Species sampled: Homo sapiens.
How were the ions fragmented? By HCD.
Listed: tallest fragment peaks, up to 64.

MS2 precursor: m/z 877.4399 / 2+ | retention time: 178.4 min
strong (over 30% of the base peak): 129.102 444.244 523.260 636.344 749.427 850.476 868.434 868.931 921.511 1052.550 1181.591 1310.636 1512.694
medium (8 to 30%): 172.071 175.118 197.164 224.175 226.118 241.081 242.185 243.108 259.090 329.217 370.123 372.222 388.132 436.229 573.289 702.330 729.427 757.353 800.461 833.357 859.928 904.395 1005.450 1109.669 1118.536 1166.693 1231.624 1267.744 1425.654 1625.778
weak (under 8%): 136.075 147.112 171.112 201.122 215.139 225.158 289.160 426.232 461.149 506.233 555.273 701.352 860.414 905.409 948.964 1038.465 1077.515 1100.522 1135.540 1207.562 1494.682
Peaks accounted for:
mz,ion
175.118,y1
289.160,y2
436.229,y3
523.260,y4
636.344,y5
749.427,y6
850.476,y7
921.511,y8
1052.550,y9
1181.591,y10
1310.636,y11
1425.654,y12
1512.694,y13
1625.778,y14
242.185,b2
329.217,b3
444.244,b4
573.289,b5
702.330,b6
1005.450,b9
1118.536,b10
1231.624,b11
506.233,y4-NH3
1494.682,y13-H2O
224.175,b2-H2O
225.158,b2-NH3
426.232,b4-H2O
555.273,b5-H2O
1100.522,b10-H2O
868.434,precursor-H2O 2+
868.931,precursor-NH3 2+
201.122,internal LS
215.139,internal TI
241.081,internal EE-H2O
259.090,internal EE
461.149,internal SDEE
Peptide call: KLSDEEMATILSFNR
Match probability: 99%
Molecular formula: C75H124N20O26S | Precursor mass error: -3.6 ppm | Precursor neutral mass: 1752.865 Da | Residues the ladder does not order: none